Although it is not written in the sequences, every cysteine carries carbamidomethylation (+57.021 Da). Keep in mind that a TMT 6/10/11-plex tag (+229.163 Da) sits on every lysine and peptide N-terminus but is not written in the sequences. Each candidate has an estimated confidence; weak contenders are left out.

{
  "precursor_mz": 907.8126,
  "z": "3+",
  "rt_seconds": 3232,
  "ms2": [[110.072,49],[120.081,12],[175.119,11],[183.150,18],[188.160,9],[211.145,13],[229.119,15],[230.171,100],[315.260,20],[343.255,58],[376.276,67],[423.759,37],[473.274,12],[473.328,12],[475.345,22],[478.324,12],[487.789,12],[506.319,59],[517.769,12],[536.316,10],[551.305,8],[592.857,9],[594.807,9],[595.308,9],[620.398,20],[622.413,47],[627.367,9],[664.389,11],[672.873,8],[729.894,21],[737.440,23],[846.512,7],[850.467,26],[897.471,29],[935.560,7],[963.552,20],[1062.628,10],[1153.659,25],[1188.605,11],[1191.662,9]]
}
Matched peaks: 230.171: tag ion | 376.276: y1 | 506.319: b2 | 343.255: b1 | 110.072: Imm-H | 622.413: y3 | 897.471: y5 | 850.467: b5 | 737.440: y4 | 475.345: y2 | 315.260: a1 | 963.552: b6 | 229.119: VE internal | 517.769: y6++ | 478.324: a2 | 120.081: Imm-F | 1188.605: y8 | 1062.628: b7 | 595.308: y8++ isotope | 1191.662: b8 | 594.807: y8++ | 935.560: a6
Suggested sequence: LYPW(+3.99)GIVEVENPGHCDFVK
Conf.: high, 85%
Theoretical neutral mass: 2720.4038 Da | Cleavages seen: 13 of 18 | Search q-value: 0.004 | From protein: Septin-4 (Septin4, P28661) | Protein positions: 364-382 | Species: Mus musculus | Stretches of unproven order: P3-G5, V9-N11, P12-G13

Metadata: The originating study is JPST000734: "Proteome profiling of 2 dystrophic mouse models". Sample origin: Mus musculus. The proteins had been digested by trypsin. Spectra were recorded on Q Exactive using HCD fragmentation.